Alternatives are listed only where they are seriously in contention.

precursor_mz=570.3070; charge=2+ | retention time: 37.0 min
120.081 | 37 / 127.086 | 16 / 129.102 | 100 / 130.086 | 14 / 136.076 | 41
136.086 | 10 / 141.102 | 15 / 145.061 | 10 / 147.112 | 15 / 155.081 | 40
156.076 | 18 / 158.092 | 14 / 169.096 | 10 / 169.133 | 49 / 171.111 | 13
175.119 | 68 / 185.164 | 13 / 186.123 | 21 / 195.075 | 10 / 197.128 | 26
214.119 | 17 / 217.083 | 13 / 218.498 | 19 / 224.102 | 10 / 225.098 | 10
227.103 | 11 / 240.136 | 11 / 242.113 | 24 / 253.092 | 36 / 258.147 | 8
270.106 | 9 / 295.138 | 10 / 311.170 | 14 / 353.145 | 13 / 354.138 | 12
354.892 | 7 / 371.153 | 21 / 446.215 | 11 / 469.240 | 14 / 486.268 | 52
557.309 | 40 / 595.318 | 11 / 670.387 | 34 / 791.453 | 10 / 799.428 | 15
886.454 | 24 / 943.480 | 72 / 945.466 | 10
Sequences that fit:
* VPGSELAPVDR 0.99
PTMs: none; Monoisotopic mass: 1138.5982 Da; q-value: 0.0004; Precursor neutral mass: 1138.599 Da; Stretches of unproven order: V1-P2, P8-D10
Fragment ions: 158.092 (y1-NH3+), 169.133 (a2+), 175.119 (y1+), 197.128 (b2+), 224.102 (internal PGS-H2O), 242.113 (internal PGS), 371.153 (internal PGSE), 469.240 (y4-NH3+), 486.268 (y4+), 557.309 (y5+), 670.387 (y6+), 799.428 (y7+), 886.454 (y8+), 943.480 (y9+)

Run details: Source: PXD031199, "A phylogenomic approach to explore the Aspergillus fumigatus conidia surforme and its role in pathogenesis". The sample: material: conidial surface peptides (trypsin shaving); medium: potato dextrose agar. Digest: trypsin. Acquisition instrument: Q Exactive HF.